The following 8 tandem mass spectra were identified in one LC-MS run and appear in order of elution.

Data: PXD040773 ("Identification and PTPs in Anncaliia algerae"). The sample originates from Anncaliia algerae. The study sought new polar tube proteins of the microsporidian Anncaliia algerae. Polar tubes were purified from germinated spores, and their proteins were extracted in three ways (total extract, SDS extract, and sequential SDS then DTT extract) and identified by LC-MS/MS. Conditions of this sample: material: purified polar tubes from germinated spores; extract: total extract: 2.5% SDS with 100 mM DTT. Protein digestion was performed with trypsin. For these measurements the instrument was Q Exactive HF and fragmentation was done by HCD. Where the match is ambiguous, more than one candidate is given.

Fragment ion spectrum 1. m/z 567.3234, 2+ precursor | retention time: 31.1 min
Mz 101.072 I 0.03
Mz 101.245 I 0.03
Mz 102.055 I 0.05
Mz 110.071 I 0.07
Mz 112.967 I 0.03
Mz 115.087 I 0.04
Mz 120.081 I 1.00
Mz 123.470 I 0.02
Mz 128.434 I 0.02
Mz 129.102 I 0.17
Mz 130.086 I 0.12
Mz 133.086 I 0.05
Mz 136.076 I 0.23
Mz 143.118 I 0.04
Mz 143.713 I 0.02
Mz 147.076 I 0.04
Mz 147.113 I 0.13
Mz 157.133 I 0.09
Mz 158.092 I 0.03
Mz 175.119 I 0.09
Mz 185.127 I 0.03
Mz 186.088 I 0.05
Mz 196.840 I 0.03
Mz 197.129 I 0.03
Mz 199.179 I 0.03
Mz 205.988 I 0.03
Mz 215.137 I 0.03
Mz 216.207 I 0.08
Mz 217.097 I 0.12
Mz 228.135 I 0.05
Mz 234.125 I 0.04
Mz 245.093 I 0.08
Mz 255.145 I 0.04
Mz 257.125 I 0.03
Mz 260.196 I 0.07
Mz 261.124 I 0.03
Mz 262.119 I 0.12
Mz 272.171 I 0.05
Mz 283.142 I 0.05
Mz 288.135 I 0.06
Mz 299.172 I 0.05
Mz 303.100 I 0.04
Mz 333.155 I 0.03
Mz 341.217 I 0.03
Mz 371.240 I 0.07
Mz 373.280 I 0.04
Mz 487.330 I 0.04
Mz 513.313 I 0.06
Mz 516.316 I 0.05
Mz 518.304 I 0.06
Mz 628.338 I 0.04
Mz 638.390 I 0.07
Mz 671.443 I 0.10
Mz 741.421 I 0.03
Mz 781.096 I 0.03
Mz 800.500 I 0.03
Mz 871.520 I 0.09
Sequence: FNAEALNLLK via the M+1 peak
How sure: 0.99
Close rivals: none
Assignments:
Mz 101.072 I 0.03 ann ?
Mz 101.245 I 0.03 ann ?
Mz 102.055 I 0.05 ann imm(E)
Mz 110.071 I 0.07 ann ?
Mz 112.967 I 0.03 ann ?
Mz 115.087 I 0.04 ann ?
Mz 120.081 I 1.00 ann imm(F)
Mz 123.470 I 0.02 ann ?
Mz 128.434 I 0.02 ann ?
Mz 129.102 I 0.17 ann y1-H2O
Mz 130.086 I 0.12 ann y1-NH3
Mz 133.086 I 0.05 ann ?
Mz 136.076 I 0.23 ann ?
Mz 143.118 I 0.04 ann ?
Mz 143.713 I 0.02 ann ?
Mz 147.076 I 0.04 ann ?
Mz 147.113 I 0.13 ann y1
Mz 157.133 I 0.09 ann int. AL-CO
Mz 158.092 I 0.03 ann int. NA-CO
Mz 175.119 I 0.09 ann ?
Mz 185.127 I 0.03 ann int. AL
Mz 186.088 I 0.05 ann int. NA
Mz 196.840 I 0.03 ann ?
Mz 197.129 I 0.03 ann ?
Mz 199.179 I 0.03 ann ?
Mz 205.988 I 0.03 ann ?
Mz 215.137 I 0.03 ann ?
Mz 216.207 I 0.08 ann ?
Mz 217.097 I 0.12 ann ?
Mz 228.135 I 0.05 ann int. LN
Mz 234.125 I 0.04 ann a2
Mz 245.093 I 0.08 ann b2-NH3
Mz 255.145 I 0.04 ann ?
Mz 257.125 I 0.03 ann ?
Mz 260.196 I 0.07 ann y2
Mz 261.124 I 0.03 ann ?
Mz 262.119 I 0.12 ann b2
Mz 272.171 I 0.05 ann ?
Mz 283.142 I 0.05 ann ?
Mz 288.135 I 0.06 ann ?
Mz 299.172 I 0.05 ann int. ALN
Mz 303.100 I 0.04 ann ?
Mz 333.155 I 0.03 ann b3
Mz 341.217 I 0.03 ann int. LNL
Mz 371.240 I 0.07 ann ?
Mz 373.280 I 0.04 ann y3
Mz 487.330 I 0.04 ann y4
Mz 513.313 I 0.06 ann ?
Mz 516.316 I 0.05 ann ?
Mz 518.304 I 0.06 ann ?
Mz 628.338 I 0.04 ann ?
Mz 638.390 I 0.07 ann ?
Mz 671.443 I 0.10 ann y6
Mz 741.421 I 0.03 ann ?
Mz 781.096 I 0.03 ann ?
Mz 800.500 I 0.03 ann ?
Mz 871.520 I 0.09 ann y8

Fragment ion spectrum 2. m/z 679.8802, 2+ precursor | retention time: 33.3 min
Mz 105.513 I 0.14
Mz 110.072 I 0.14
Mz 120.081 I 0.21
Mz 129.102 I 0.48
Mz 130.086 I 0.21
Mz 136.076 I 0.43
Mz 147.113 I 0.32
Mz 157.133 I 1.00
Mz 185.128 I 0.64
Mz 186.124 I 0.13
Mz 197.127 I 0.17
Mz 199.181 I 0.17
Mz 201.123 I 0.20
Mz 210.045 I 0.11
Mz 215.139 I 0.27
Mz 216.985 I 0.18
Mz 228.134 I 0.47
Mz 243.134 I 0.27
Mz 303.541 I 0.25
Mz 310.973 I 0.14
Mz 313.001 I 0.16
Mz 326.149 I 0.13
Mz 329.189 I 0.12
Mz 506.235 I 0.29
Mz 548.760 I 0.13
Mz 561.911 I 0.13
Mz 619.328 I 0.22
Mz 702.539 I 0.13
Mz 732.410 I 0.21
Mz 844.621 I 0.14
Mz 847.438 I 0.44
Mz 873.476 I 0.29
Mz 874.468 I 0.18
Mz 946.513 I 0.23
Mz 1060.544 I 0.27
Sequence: AILNVDILC(+57.02)QAK via the M+1 peak
How sure: 0.99
Close rivals: none
Assignments:
Mz 105.513 I 0.14 ann ?
Mz 110.072 I 0.14 ann ?
Mz 120.081 I 0.21 ann ?
Mz 129.102 I 0.48 ann y1-H2O
Mz 130.086 I 0.21 ann y1-NH3
Mz 136.076 I 0.43 ann ?
Mz 147.113 I 0.32 ann y1
Mz 157.133 I 1.00 ann a2
Mz 185.128 I 0.64 ann b2
Mz 186.124 I 0.13 ann ?
Mz 197.127 I 0.17 ann ?
Mz 199.181 I 0.17 ann ?
Mz 201.123 I 0.20 ann y2-NH3
Mz 210.045 I 0.11 ann ?
Mz 215.139 I 0.27 ann ?
Mz 216.985 I 0.18 ann ?
Mz 228.134 I 0.47 ann int. LN
Mz 243.134 I 0.27 ann ?
Mz 303.541 I 0.25 ann ?
Mz 310.973 I 0.14 ann ?
Mz 313.001 I 0.16 ann ?
Mz 326.149 I 0.13 ann ?
Mz 329.189 I 0.12 ann ?
Mz 506.235 I 0.29 ann y4
Mz 548.760 I 0.13 ann ?
Mz 561.911 I 0.13 ann ?
Mz 619.328 I 0.22 ann y5
Mz 702.539 I 0.13 ann ?
Mz 732.410 I 0.21 ann y6
Mz 844.621 I 0.14 ann ?
Mz 847.438 I 0.44 ann y7
Mz 873.476 I 0.29 ann ?
Mz 874.468 I 0.18 ann ?
Mz 946.513 I 0.23 ann y8
Mz 1060.544 I 0.27 ann y9

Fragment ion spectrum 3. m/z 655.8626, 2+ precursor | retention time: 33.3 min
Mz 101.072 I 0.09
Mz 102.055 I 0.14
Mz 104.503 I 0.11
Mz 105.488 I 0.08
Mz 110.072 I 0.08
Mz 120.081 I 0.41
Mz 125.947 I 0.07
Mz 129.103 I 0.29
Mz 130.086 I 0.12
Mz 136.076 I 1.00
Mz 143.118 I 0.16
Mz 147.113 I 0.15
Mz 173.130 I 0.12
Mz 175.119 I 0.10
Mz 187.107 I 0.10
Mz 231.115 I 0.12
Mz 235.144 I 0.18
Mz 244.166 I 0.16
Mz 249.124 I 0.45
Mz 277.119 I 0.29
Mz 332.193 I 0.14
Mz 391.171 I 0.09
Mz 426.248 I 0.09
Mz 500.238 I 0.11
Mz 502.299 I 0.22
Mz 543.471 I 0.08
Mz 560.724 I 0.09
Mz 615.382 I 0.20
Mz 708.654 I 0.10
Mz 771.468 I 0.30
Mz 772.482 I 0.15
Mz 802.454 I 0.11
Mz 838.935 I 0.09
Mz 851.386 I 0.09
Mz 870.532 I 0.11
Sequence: EFYVGVIGIQGK via the M+1 peak
How sure: 0.99
Close rivals: none
Assignments:
Mz 101.072 I 0.09 ann imm(Q)
Mz 102.055 I 0.14 ann a1
Mz 104.503 I 0.11 ann ?
Mz 105.488 I 0.08 ann ?
Mz 110.072 I 0.08 ann ?
Mz 120.081 I 0.41 ann imm(F)
Mz 125.947 I 0.07 ann ?
Mz 129.103 I 0.29 ann y1-H2O
Mz 130.086 I 0.12 ann y1-NH3
Mz 136.076 I 1.00 ann imm(Y)
Mz 143.118 I 0.16 ann ?
Mz 147.113 I 0.15 ann y1
Mz 173.130 I 0.12 ann ?
Mz 175.119 I 0.10 ann ?
Mz 187.107 I 0.10 ann y2-NH3
Mz 231.115 I 0.12 ann ?
Mz 235.144 I 0.18 ann ?
Mz 244.166 I 0.16 ann ?
Mz 249.124 I 0.45 ann a2
Mz 277.119 I 0.29 ann b2
Mz 332.193 I 0.14 ann y3
Mz 391.171 I 0.09 ann ?
Mz 426.248 I 0.09 ann ?
Mz 500.238 I 0.11 ann ?
Mz 502.299 I 0.22 ann y5
Mz 543.471 I 0.08 ann ?
Mz 560.724 I 0.09 ann ?
Mz 615.382 I 0.20 ann y6
Mz 708.654 I 0.10 ann ?
Mz 771.468 I 0.30 ann y8
Mz 772.482 I 0.15 ann ?
Mz 802.454 I 0.11 ann ?
Mz 838.935 I 0.09 ann ?
Mz 851.386 I 0.09 ann ?
Mz 870.532 I 0.11 ann y9

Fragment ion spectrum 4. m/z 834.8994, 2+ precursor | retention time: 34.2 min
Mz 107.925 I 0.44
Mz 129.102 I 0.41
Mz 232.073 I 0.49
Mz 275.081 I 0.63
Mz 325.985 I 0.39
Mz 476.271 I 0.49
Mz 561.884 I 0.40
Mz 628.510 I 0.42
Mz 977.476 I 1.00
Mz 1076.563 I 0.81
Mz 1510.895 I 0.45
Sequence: AC(+57.02)GGFVVGSLEDLSEK via the M+1 peak
How sure: 0.90
Close rivals: none
Assignments:
Mz 107.925 I 0.44 ann ?
Mz 129.102 I 0.41 ann y1-H2O
Mz 232.073 I 0.49 ann b2
Mz 275.081 I 0.63 ann int. C(+57.02)GG
Mz 325.985 I 0.39 ann ?
Mz 476.271 I 0.49 ann y4
Mz 561.884 I 0.40 ann ?
Mz 628.510 I 0.42 ann ?
Mz 977.476 I 1.00 ann y9
Mz 1076.563 I 0.81 ann y10
Mz 1510.895 I 0.45 ann ?

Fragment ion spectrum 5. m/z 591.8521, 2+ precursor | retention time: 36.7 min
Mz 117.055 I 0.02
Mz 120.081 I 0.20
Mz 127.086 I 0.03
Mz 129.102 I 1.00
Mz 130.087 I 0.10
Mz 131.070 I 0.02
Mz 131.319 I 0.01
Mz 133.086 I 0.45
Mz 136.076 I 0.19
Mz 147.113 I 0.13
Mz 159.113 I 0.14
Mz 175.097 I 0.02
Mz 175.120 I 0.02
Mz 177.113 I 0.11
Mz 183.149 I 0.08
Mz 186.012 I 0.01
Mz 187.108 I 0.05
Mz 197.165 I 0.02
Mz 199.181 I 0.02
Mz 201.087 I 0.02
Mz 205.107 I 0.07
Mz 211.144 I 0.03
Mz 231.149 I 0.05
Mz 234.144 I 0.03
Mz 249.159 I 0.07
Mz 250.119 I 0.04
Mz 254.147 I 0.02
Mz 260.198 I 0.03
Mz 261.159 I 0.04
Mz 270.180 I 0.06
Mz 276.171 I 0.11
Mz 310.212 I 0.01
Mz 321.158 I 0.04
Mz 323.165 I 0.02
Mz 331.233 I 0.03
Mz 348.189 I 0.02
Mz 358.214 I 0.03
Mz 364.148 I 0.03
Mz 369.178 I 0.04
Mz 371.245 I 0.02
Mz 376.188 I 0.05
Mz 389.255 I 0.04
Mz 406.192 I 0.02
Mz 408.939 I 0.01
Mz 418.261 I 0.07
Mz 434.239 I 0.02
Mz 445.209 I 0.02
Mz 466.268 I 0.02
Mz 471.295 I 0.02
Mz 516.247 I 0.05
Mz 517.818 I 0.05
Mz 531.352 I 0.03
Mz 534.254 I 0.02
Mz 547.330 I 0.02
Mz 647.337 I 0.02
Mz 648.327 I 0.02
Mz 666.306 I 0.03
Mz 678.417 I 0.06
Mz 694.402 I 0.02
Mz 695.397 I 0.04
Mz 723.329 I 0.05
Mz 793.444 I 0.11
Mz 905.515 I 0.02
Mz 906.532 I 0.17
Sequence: FKLDFLSALK via the M+1 peak
How sure: 0.99
Close rivals: none
Assignments:
Mz 117.055 I 0.02 ann ?
Mz 120.081 I 0.20 ann imm(F)
Mz 127.086 I 0.03 ann ?
Mz 129.102 I 1.00 ann y1-H2O
Mz 130.087 I 0.10 ann y1-NH3
Mz 131.070 I 0.02 ann ?
Mz 131.319 I 0.01 ann ?
Mz 133.086 I 0.45 ann ?
Mz 136.076 I 0.19 ann ?
Mz 147.113 I 0.13 ann y1
Mz 159.113 I 0.14 ann ?
Mz 175.097 I 0.02 ann ?
Mz 175.120 I 0.02 ann ?
Mz 177.113 I 0.11 ann ?
Mz 183.149 I 0.08 ann ?
Mz 186.012 I 0.01 ann ?
Mz 187.108 I 0.05 ann ?
Mz 197.165 I 0.02 ann ?
Mz 199.181 I 0.02 ann ?
Mz 201.087 I 0.02 ann ?
Mz 205.107 I 0.07 ann ?
Mz 211.144 I 0.03 ann ?
Mz 231.149 I 0.05 ann ?
Mz 234.144 I 0.03 ann ?
Mz 249.159 I 0.07 ann ?
Mz 250.119 I 0.04 ann ?
Mz 254.147 I 0.02 ann ?
Mz 260.198 I 0.03 ann y2
Mz 261.159 I 0.04 ann ?
Mz 270.180 I 0.06 ann ?
Mz 276.171 I 0.11 ann b2
Mz 310.212 I 0.01 ann ?
Mz 321.158 I 0.04 ann ?
Mz 323.165 I 0.02 ann ?
Mz 331.233 I 0.03 ann y3
Mz 348.189 I 0.02 ann ?
Mz 358.214 I 0.03 ann ?
Mz 364.148 I 0.03 ann ?
Mz 369.178 I 0.04 ann ?
Mz 371.245 I 0.02 ann b3-H2O
Mz 376.188 I 0.05 ann int. LDF
Mz 389.255 I 0.04 ann b3
Mz 406.192 I 0.02 ann ?
Mz 408.939 I 0.01 ann ?
Mz 418.261 I 0.07 ann y4
Mz 434.239 I 0.02 ann ?
Mz 445.209 I 0.02 ann ?
Mz 466.268 I 0.02 ann ?
Mz 471.295 I 0.02 ann ?
Mz 516.247 I 0.05 ann ?
Mz 517.818 I 0.05 ann y9 2+
Mz 531.352 I 0.03 ann y5
Mz 534.254 I 0.02 ann ?
Mz 547.330 I 0.02 ann ?
Mz 647.337 I 0.02 ann ?
Mz 648.327 I 0.02 ann ?
Mz 666.306 I 0.03 ann ?
Mz 678.417 I 0.06 ann y6
Mz 694.402 I 0.02 ann ?
Mz 695.397 I 0.04 ann ?
Mz 723.329 I 0.05 ann ?
Mz 793.444 I 0.11 ann y7
Mz 905.515 I 0.02 ann ?
Mz 906.532 I 0.17 ann y8

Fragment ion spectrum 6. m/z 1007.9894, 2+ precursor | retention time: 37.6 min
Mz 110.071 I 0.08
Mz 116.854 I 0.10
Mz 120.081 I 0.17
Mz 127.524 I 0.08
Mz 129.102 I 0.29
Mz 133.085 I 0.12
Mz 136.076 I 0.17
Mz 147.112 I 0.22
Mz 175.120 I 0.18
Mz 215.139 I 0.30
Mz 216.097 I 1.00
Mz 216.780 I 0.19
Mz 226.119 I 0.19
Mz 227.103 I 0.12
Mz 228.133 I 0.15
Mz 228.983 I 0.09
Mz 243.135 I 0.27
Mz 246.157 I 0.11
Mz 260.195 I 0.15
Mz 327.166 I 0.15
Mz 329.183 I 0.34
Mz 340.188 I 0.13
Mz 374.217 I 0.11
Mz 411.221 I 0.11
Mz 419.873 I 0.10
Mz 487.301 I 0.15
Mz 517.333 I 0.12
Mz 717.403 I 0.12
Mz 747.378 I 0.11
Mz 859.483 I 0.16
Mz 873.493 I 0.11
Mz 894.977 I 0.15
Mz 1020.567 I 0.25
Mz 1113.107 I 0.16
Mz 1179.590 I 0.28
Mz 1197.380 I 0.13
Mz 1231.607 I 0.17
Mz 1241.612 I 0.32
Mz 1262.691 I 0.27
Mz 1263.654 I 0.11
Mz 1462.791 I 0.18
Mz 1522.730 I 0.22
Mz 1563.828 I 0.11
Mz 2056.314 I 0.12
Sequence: TNIYSGFDQEAAMVLQAR via the M+1 peak
How sure: 0.99
Close rivals: none
Assignments:
Mz 110.071 I 0.08 ann ?
Mz 116.854 I 0.10 ann ?
Mz 120.081 I 0.17 ann imm(F)
Mz 127.524 I 0.08 ann ?
Mz 129.102 I 0.29 ann ?
Mz 133.085 I 0.12 ann ?
Mz 136.076 I 0.17 ann imm(Y)
Mz 147.112 I 0.22 ann ?
Mz 175.120 I 0.18 ann y1
Mz 215.139 I 0.30 ann ?
Mz 216.097 I 1.00 ann b2
Mz 216.780 I 0.19 ann ?
Mz 226.119 I 0.19 ann ?
Mz 227.103 I 0.12 ann ?
Mz 228.133 I 0.15 ann ?
Mz 228.983 I 0.09 ann ?
Mz 243.135 I 0.27 ann ?
Mz 246.157 I 0.11 ann y2
Mz 260.195 I 0.15 ann ?
Mz 327.166 I 0.15 ann ?
Mz 329.183 I 0.34 ann b3
Mz 340.188 I 0.13 ann ?
Mz 374.217 I 0.11 ann y3
Mz 411.221 I 0.11 ann ?
Mz 419.873 I 0.10 ann ?
Mz 487.301 I 0.15 ann y4
Mz 517.333 I 0.12 ann ?
Mz 717.403 I 0.12 ann y6
Mz 747.378 I 0.11 ann ?
Mz 859.483 I 0.16 ann y8
Mz 873.493 I 0.11 ann ?
Mz 894.977 I 0.15 ann ?
Mz 1020.567 I 0.25 ann ?
Mz 1113.107 I 0.16 ann ?
Mz 1179.590 I 0.28 ann ?
Mz 1197.380 I 0.13 ann ?
Mz 1231.607 I 0.17 ann y11
Mz 1241.612 I 0.32 ann ?
Mz 1262.691 I 0.27 ann ?
Mz 1263.654 I 0.11 ann ?
Mz 1462.791 I 0.18 ann ?
Mz 1522.730 I 0.22 ann y14
Mz 1563.828 I 0.11 ann ?
Mz 2056.314 I 0.12 ann ?

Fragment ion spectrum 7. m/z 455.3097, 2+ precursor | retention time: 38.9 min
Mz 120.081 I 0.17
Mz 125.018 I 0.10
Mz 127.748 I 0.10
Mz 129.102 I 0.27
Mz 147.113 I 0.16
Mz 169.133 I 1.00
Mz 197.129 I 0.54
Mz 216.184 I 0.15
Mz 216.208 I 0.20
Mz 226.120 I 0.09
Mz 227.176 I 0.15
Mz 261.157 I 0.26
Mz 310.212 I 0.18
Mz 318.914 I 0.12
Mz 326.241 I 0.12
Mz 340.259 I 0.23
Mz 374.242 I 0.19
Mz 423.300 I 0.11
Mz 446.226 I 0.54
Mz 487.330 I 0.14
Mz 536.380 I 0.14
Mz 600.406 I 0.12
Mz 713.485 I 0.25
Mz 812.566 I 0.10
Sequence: PVLIILNK
How sure: 0.99
Close rivals: none
Assignments:
Mz 120.081 I 0.17 ann ?
Mz 125.018 I 0.10 ann ?
Mz 127.748 I 0.10 ann ?
Mz 129.102 I 0.27 ann y1-H2O
Mz 147.113 I 0.16 ann y1
Mz 169.133 I 1.00 ann a2
Mz 197.129 I 0.54 ann b2
Mz 216.184 I 0.15 ann ?
Mz 216.208 I 0.20 ann ?
Mz 226.120 I 0.09 ann ?
Mz 227.176 I 0.15 ann int. LI
Mz 261.157 I 0.26 ann y2
Mz 310.212 I 0.18 ann b3
Mz 318.914 I 0.12 ann ?
Mz 326.241 I 0.12 ann ?
Mz 340.259 I 0.23 ann int. LII
Mz 374.242 I 0.19 ann y3
Mz 423.300 I 0.11 ann b4
Mz 446.226 I 0.54 ann ?
Mz 487.330 I 0.14 ann y4
Mz 536.380 I 0.14 ann b5
Mz 600.406 I 0.12 ann y5
Mz 713.485 I 0.25 ann y6
Mz 812.566 I 0.10 ann y7

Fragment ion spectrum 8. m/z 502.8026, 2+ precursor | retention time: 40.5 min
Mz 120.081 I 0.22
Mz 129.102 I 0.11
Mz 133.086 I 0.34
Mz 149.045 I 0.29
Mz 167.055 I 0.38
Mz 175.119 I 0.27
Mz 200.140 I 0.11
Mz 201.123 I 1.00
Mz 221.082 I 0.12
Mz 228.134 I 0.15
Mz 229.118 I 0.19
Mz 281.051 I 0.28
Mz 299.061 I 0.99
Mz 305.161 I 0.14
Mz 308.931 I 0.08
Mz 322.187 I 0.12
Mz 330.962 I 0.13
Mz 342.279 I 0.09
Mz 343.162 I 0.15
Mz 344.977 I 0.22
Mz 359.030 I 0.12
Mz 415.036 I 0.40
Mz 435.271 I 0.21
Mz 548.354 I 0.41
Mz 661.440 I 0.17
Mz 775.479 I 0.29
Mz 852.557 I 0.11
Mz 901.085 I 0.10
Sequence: DLNLIIFR via the M+1 peak
How sure: 0.99
Close rivals: none
Assignments:
Mz 120.081 I 0.22 ann imm(F)
Mz 129.102 I 0.11 ann ?
Mz 133.086 I 0.34 ann ?
Mz 149.045 I 0.29 ann ?
Mz 167.055 I 0.38 ann ?
Mz 175.119 I 0.27 ann y1
Mz 200.140 I 0.11 ann int. LN-CO
Mz 201.123 I 1.00 ann a2
Mz 221.082 I 0.12 ann ?
Mz 228.134 I 0.15 ann int. LN
Mz 229.118 I 0.19 ann b2
Mz 281.051 I 0.28 ann ?
Mz 299.061 I 0.99 ann ?
Mz 305.161 I 0.14 ann y2-NH3
Mz 308.931 I 0.08 ann ?
Mz 322.187 I 0.12 ann y2
Mz 330.962 I 0.13 ann ?
Mz 342.279 I 0.09 ann ?
Mz 343.162 I 0.15 ann b3
Mz 344.977 I 0.22 ann ?
Mz 359.030 I 0.12 ann ?
Mz 415.036 I 0.40 ann ?
Mz 435.271 I 0.21 ann y3
Mz 548.354 I 0.41 ann y4
Mz 661.440 I 0.17 ann y5
Mz 775.479 I 0.29 ann y6
Mz 852.557 I 0.11 ann ?
Mz 901.085 I 0.10 ann ?